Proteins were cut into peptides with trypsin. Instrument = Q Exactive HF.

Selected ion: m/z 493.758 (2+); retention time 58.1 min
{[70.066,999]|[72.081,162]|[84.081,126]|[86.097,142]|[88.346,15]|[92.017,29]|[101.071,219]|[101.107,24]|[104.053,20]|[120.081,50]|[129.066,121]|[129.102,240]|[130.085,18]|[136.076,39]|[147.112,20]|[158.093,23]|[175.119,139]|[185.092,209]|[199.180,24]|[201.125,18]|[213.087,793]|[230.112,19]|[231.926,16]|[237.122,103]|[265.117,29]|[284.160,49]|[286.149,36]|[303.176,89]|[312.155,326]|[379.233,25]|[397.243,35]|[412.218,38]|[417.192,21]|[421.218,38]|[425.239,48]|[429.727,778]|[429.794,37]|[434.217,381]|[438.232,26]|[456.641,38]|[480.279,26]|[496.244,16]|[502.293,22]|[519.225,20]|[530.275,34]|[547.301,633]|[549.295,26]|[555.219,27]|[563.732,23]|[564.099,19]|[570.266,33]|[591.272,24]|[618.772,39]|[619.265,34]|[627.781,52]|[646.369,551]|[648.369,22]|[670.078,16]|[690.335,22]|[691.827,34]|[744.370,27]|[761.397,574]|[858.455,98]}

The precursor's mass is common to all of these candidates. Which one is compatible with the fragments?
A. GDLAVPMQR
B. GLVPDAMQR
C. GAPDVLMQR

GAPDVLMQR, choice C. For the b and y ions, the match counts are 3 for A, 3 for B and 9 for C.

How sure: firm
Fragment assignments: imm P = 70.07; imm V = 72.08; imm L/I = 86.10; a2+ = 101.07; imm M = 104.05; b2+ = 129.07; y1-NH3+ = 158.09; y1+ = 175.12; int PD-CO = 185.09; int PD = 213.09; y2-NH3+ = 286.15; y2+ = 303.18; int PDV = 312.16; y3-NH3+ = 417.19; y7-NH3++ = 421.22; int PDVL = 425.24; y7++ = 429.73; y3+ = 434.22; y4-NH3+ = 530.28; y4+ = 547.30; y5+ = 646.37; y6-NH3+ = 744.37; y6+ = 761.40; y7+ = 858.46